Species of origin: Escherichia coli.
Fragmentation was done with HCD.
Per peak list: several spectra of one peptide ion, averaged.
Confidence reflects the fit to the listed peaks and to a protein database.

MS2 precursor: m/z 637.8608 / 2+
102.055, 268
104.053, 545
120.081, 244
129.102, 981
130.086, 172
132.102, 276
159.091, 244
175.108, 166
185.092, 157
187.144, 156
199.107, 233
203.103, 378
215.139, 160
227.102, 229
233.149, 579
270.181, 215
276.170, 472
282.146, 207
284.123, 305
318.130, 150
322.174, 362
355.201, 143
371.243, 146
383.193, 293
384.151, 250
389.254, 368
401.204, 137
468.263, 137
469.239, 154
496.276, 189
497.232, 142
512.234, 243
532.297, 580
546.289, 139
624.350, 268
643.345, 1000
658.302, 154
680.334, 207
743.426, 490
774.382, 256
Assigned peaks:
* 532.30 = y5
* 233.15 = y2
* 743.43 = b6
* 276.17 = b2
* 389.25 = b3
* 132.10 = y1
* 120.08 = imm. F
* 159.09 = imm. W
* 215.14 = y2-H2O
* 371.24 = b3-H2O
* 401.20 = internal-PTTT
* 468.26 = internal-LPAW
Rank 1: FKLPAWPTTTI
ID confidence: very high, 99%
Calculated monoisotopic mass: 1273.7071 Da
Share of listed intensity explained: 32%
From protein: 5-methyltetrahydropteroyltriglutamate--homocysteine methyltransferase (metE, P25665)
Residues: 421-431
Residues the ladder does not order: F1-K2, P4-W6, P7-T9